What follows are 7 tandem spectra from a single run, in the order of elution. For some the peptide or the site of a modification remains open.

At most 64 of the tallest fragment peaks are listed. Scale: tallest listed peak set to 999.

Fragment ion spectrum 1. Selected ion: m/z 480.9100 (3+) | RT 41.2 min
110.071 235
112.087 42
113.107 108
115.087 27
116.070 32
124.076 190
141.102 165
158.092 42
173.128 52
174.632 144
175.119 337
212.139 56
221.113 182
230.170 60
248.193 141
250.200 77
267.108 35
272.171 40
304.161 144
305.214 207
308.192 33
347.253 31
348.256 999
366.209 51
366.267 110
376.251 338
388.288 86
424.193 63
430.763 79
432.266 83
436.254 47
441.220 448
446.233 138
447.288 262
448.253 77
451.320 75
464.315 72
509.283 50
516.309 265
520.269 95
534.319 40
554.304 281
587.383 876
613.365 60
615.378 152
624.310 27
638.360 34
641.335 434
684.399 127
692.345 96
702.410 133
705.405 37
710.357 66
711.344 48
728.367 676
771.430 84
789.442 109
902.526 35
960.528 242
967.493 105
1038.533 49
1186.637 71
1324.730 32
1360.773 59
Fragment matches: [(175.119, "y1 +R"), (304.161, "y2 +E"), (441.220, "y3 +H"), (221.113, "y3++"), (554.304, "y4 +L"), (641.335, "y5 +S"), (728.367, "y6 +S"), (376.251, "b1 +[TMTpro]-A"), (447.288, "b2 +A"), (158.092, "y1-NH3"), (424.193, "y3-NH3"), (624.310, "y5-NH3"), (710.357, "y6-H2O"), (711.344, "y6-NH3"), (967.493, "y9-H3PO4"), (516.309, "b3-H3PO4"), (615.378, "b4-H3PO4"), (702.410, "b5-H3PO4"), (789.442, "b6-H3PO4"), (902.526, "b7-H3PO4"), (348.256, "a1"), (448.253, "parent-H3PO4+++"), (267.108, "int HE"), (110.071, "imm. H"), (112.087, "imm. R-NH3"), (305.214, "cleaved tag")]
Ranked matches:
* [TMTpro]-AAS[Phospho]VSSLHER, probability 0.99
Mods: a TMTpro tag on the N-terminus and phosphorylation on S3 | Molecular formula: C51[13C]7H99N16[15N]2O22P | Bond coverage: 8 of 9 | Residues the ladder does not order: S3-V4

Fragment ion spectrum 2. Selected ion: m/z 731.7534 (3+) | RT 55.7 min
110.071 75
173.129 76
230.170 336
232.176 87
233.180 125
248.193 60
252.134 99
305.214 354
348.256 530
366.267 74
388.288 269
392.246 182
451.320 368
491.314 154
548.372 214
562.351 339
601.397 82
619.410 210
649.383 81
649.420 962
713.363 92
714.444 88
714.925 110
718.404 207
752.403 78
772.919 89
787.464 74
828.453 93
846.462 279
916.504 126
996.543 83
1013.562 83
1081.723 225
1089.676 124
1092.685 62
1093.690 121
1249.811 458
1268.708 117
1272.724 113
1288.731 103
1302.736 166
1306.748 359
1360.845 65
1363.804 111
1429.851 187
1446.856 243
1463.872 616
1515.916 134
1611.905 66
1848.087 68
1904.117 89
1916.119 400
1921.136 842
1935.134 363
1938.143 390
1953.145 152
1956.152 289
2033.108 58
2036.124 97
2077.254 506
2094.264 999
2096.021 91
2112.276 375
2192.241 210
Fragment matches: [(451.320, "y1 +K[TMTpro]"), (649.420, "y3 +PT"), (1081.723, "y4 +K[TMTpro]"), (1249.811, "y6 +PA"), (392.246, "b1 +[TMTpro]-S"), (491.314, "b2 +V"), (562.351, "b3 +A"), (649.383, "b4 +S"), (772.919, "b9++"), (1360.845, "y7-NH3"), (718.404, "b5-H3PO4"), (846.462, "b6-H3PO4"), (1446.856, "b9-H3PO4"), (601.397, "int PAK[TMTpro]"), (305.214, "cleaved tag")]
Ranked matches:
* [TMTpro]-SVASS[Phospho]QPAK[TMTpro]PTK[TMTpro], probability 0.95
Mods: a TMTpro tag on the N-terminus, phosphorylation on S5, a TMTpro tag on K9 and a TMTpro tag on K12 | Molecular formula: C75[13C]21H165N18[15N]6O30P | Bond coverage: 8 of 11 | Residues the ladder does not order: S5-Q6, P7-A8, P10-T11

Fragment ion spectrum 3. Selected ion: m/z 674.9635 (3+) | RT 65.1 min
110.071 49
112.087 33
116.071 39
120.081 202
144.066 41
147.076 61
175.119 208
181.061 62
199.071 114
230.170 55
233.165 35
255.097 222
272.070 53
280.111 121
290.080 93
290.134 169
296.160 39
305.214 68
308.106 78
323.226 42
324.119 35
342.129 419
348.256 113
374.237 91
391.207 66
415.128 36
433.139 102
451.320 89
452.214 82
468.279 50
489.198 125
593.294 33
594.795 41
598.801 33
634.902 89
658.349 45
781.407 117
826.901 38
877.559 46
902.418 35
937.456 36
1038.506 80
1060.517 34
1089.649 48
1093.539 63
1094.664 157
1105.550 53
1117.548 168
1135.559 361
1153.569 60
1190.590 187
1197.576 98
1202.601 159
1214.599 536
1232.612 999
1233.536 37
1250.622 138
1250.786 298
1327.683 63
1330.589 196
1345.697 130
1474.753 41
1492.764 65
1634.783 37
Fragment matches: [(175.119, "y1 +R"), (468.279, "y3 +HR"), (781.407, "y6 +PSE"), (391.207, "y6++"), (1233.536, "y10"), (1330.589, "y11 +P"), (144.066, "b1 +[Acetyl]-T"), (433.139, "b3 +EC[Carbamidomethyl]"), (937.456, "y8-H3PO4"), (1038.506, "y9-H3PO4"), (1135.559, "y10-H3PO4"), (1232.612, "y11-H3PO4"), (1345.697, "y12-H3PO4"), (1492.764, "y13-H3PO4"), (826.901, "y14-H3PO4++"), (255.097, "b2-H2O"), (415.128, "b3-H2O"), (116.071, "a1"), (272.070, "int EC[Carbamidomethyl]-H2O"), (280.111, "int C[Carbamidomethyl]F-CO"), (290.080, "int EC[Carbamidomethyl]"), (296.160, "int PPT"), (308.106, "int C[Carbamidomethyl]F"), (110.071, "imm. H"), (112.087, "imm. R-NH3"), (120.081, "imm. F")]
Ranked matches:
* [Acetyl]-TEC[Carbamidomethyl]FLPPTSS[Phospho]PSEHRR, probability 0.70
* [Acetyl]-TEC[Carbamidomethyl]FLPPTS[Phospho]SPSEHRR, probability 0.20
The doubt is over which residue is modified.

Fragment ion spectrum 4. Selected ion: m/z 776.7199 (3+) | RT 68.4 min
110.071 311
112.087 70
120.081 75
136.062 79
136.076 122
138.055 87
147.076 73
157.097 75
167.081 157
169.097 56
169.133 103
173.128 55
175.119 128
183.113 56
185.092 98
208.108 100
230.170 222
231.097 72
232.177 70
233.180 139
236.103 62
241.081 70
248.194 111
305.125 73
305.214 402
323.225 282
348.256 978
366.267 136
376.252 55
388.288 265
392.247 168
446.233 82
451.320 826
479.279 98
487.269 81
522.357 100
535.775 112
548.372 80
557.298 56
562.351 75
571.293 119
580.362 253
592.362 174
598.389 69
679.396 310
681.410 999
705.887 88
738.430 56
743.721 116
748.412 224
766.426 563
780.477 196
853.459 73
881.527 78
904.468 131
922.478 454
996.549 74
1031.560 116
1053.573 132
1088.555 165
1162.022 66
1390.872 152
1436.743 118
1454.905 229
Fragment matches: [(451.320, "y1 +K[TMTpro]"), (580.362, "y2 +E"), (681.410, "y3 +T"), (780.477, "y4 +V"), (881.527, "y5 +T"), (996.549, "y6 +D"), (1053.573, "y7 +G"), (392.247, "b1 +[TMTpro]-S"), (479.279, "b2 +S"), (592.362, "b3 +L"), (679.396, "b4 +S"), (766.426, "b5 +S"), (853.459, "b6 +S"), (562.351, "y2-H2O"), (748.412, "b5-H2O"), (922.478, "b7-H3PO4"), (738.430, "a5"), (157.097, "int PS-CO"), (167.081, "int PS-H2O"), (185.092, "int PS"), (231.097, "int TE"), (305.214, "cleaved tag")]
Ranked matches:
* [TMTpro]-SSLSSSS[Phospho]PSAGDTVTEK[TMTpro], probability 0.95
Mods: a TMTpro tag on the N-terminus, phosphorylation on S7 and a TMTpro tag on K17 | Molecular formula: C81[13C]14H161N20[15N]4O40P | Bond coverage: 13 of 16 | Residues the ladder does not order: S7-A10

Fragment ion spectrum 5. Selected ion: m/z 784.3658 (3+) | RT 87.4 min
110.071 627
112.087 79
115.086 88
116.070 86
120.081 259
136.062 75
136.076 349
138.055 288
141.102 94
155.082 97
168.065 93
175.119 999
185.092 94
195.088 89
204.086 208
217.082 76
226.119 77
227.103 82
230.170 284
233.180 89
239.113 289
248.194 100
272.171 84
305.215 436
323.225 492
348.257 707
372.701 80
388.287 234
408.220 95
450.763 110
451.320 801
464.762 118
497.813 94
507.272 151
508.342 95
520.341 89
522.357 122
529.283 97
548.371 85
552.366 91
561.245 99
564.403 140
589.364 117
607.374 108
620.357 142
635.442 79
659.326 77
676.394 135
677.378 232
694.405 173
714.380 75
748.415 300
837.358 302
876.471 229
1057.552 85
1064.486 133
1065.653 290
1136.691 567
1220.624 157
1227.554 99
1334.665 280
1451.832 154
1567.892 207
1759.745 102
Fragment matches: [(451.320, "y1 +K[TMTpro]"), (507.272, "b2 +[TMTpro]-SD"), (620.357, "b3 +I"), (677.378, "b4 +G"), (748.415, "b5 +A"), (876.471, "b6 +Q"), (520.341, "y2-H3PO4"), (607.374, "y3-H3PO4"), (694.405, "y4-H3PO4"), (305.215, "cleaved tag")]
Ranked matches:
* [TMTpro]-SDIGAQQSGMS[Phospho]LSSS[Phospho]K[TMTpro], probability 0.50
* [TMTpro]-SDIGAQQS[Phospho]GMSLSSS[Phospho]K[TMTpro], probability 0.25
* [TMTpro]-SDIGAQQSGMS[Phospho]LSS[Phospho]SK[TMTpro], probability 0.10
* [TMTpro]-SDIGAQQS[Phospho]GMSLSS[Phospho]SK[TMTpro], probability 0.05
The doubt is over which residue is modified.

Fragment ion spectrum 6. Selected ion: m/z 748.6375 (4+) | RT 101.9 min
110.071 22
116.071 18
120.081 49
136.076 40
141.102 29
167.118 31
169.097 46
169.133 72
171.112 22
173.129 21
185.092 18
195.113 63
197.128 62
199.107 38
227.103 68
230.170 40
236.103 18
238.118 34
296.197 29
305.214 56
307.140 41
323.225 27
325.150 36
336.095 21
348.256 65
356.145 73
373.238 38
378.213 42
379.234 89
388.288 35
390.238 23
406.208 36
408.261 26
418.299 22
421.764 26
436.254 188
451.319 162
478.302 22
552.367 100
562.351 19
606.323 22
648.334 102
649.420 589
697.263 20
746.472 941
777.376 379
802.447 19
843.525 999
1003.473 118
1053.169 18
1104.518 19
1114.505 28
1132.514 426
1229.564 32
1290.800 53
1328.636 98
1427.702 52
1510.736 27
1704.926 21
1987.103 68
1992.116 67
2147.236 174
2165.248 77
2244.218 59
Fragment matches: [(451.319, "y1 +K[TMTpro]"), (552.367, "y2 +T"), (649.420, "y3 +P"), (746.472, "y4 +P"), (843.525, "y5 +P"), (436.254, "b1 +[TMTpro]-M"), (648.334, "b3 +PD"), (777.376, "b4 +E"), (1003.473, "b6 +PE"), (1132.514, "b7 +E"), (1229.564, "b8 +P"), (1328.636, "b9 +V"), (1427.702, "b10 +V"), (1114.505, "b7-H2O"), (1510.736, "b11-H2O"), (408.261, "a1"), (1104.518, "a7"), (141.102, "int PA-CO"), (167.118, "int PP-CO"), (169.097, "int PA"), (169.133, "int PV-CO"), (171.112, "int AV"), (195.113, "int PP"), (197.128, "int PV"), (199.107, "int PT"), (227.103, "int EP"), (296.197, "int PVV"), (336.095, "int S[Phospho]PA"), (356.145, "int EPE"), (697.263, "int PDEPEE"), (305.214, "cleaved tag")]
Ranked matches:
* [TMTpro]-MPDEPEEPVVTVSS[Phospho]PAVPPPTK[TMTpro], probability 0.70
* [TMTpro]-MPDEPEEPVVTVS[Phospho]SPAVPPPTK[TMTpro], probability 0.20
* [TMTpro]-MPDEPEEPVVT[Phospho]VSSPAVPPPTK[TMTpro], probability 0.05
The doubt is over which residue is modified.

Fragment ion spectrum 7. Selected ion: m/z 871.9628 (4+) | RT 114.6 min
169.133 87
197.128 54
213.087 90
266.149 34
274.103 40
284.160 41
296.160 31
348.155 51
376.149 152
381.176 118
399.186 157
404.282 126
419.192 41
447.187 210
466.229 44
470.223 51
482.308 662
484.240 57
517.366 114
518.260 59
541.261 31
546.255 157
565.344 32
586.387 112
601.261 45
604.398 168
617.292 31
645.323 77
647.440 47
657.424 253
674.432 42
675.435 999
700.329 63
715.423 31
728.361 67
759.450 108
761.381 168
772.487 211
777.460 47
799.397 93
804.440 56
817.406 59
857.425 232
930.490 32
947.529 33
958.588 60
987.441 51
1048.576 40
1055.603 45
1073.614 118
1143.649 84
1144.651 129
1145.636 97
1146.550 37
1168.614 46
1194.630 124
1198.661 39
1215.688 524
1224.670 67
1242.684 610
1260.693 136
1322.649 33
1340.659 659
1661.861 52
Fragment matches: [(482.308, "y4"), (857.425, "y7 +PPT[Phospho]"), (1146.550, "y10 +TST"), (1340.659, "y12 +PP"), (404.282, "b1 +[TMTpro]-V"), (517.366, "b2 +I"), (604.398, "b3 +S"), (675.435, "b4 +A"), (772.487, "b5 +P"), (958.588, "b7 +VS"), (1073.614, "b8 +D"), (1144.651, "b9 +A"), (1215.688, "b10 +A"), (1661.861, "b14"), (565.344, "y5-H3PO4"), (759.450, "y7-H3PO4"), (947.529, "y9-H3PO4"), (1048.576, "y10-H3PO4"), (1145.636, "y11-H3PO4"), (1242.684, "y12-H3PO4"), (1322.649, "y12-H2O"), (586.387, "b3-H2O"), (657.424, "b4-H2O"), (1055.603, "b8-H2O"), (647.440, "a4"), (169.133, "int PV-CO"), (197.128, "int PV"), (213.087, "int PD"), (266.149, "int PVS-H2O"), (274.103, "int SDA"), (284.160, "int PVS"), (296.160, "int PPT"), (376.149, "int PDY"), (399.186, "int PVSD"), (447.187, "int APDY"), (470.223, "int PVSDA"), (484.240, "int PPTST"), (541.261, "int PVSDAA"), (546.255, "int PDYAV"), (645.323, "int PDYAVV")]
Ranked matches:
* [TMTpro]-VISAPVSDAAPDYAVVTALPPTSTPPT[Phospho]PPLR, probability 0.85
* [TMTpro]-VISAPVSDAAPDYAVVTALPPTST[Phospho]PPTPPLR, probability 0.10
The doubt is over which residue is modified.
Mods: a TMTpro tag on the N-terminus and phosphorylation on T27 | Molecular formula: C149[13C]7H252N35[15N]2O50P | Bond coverage: 14 of 30 | Residues the ladder does not order: V6-S7, P11-A14, V15-L19, T22-T24, P25-T27, P28-R31

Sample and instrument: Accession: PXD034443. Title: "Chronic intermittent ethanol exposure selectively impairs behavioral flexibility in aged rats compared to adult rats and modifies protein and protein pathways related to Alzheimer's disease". The biological material was derived from Rattus norvegicus. Sample details: material: hippocampus; time: aged (70 weeks old at start); extract: phosphopeptide enrichment; tmt mix: ethanol gavage and water gavage rats; fraction: 5. Digestion was done with trypsin. The instrument in this experiment was Q Exactive HF.